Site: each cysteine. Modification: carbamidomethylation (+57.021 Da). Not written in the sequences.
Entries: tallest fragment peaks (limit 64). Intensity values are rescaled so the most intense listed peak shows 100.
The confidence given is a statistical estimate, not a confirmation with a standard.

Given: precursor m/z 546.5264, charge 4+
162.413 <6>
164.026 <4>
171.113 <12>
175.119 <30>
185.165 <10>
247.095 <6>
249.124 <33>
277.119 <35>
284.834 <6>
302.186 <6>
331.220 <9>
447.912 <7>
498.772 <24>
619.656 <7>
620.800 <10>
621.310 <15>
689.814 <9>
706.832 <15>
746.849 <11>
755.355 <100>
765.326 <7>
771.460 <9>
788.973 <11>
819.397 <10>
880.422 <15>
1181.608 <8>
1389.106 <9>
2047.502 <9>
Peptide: AVFEVKPGDEDIHTANERR 0.90
Modified residues: none
Chemical formula: C93H147N29O32
Mass error: -0.1 ppm
Matched intensity: 67%
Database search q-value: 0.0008
Species: Salmo salar
Measured neutral mass: 2182.076 Da
Fragment matches: 755.355 y(13)++, 277.119 internal FE, 249.124 internal FE-CO, 175.119 y(1), 498.772 y(8)++, 706.832 y(12)++, 171.113 b(2), 746.849 y(13)-NH3++, 819.397 y(14)++, 620.800 y(10)++, 331.220 y(2)

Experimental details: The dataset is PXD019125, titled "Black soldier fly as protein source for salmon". organism=Salmo salar. Recorded for this sample: material: skin mucus; time: 7 weeks of feeding. Protease for the digest: trypsin. Instrument: Q Exactive; fragmentation: HCD.